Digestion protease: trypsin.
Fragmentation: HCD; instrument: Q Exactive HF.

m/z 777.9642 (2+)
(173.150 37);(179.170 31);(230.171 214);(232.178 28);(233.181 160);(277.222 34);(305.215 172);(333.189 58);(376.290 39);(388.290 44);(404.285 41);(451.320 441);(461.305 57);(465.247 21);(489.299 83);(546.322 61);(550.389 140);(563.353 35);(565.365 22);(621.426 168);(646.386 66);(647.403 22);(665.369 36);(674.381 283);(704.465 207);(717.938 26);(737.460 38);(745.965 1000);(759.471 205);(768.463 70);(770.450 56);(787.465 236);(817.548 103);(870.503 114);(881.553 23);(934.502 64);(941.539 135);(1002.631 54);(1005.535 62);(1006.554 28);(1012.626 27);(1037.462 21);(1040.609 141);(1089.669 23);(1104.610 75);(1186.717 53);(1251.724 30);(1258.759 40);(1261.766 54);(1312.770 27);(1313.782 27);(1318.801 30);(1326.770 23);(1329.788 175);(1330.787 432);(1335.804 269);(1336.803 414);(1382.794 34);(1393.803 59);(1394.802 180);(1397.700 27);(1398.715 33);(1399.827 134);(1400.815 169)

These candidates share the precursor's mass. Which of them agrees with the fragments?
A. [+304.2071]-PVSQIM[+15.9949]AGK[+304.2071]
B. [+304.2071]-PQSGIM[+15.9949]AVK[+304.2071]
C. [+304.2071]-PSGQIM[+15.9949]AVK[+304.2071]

Best fit: C

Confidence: 0.99
Peak assignments: 745.965 p-CH4SO++, 451.320 y(1), 674.381 b(4), 787.465 b(5), 704.465 y(4)-CH4SO, 759.471 a(5), 305.215 whole tag, 621.426 y(3), 1040.609 b(8)-CH4SO, 550.389 y(2), 941.539 b(7)-CH4SO, 870.503 b(6)-CH4SO, 817.548 y(5)-CH4SO, 489.299 b(2), 1104.610 b(8), 768.463 y(4), 646.386 a(4), 934.502 b(6), 1005.535 b(7), 546.322 b(3), 461.305 a(2), 1002.631 y(7)-CH4SO, 881.553 y(5)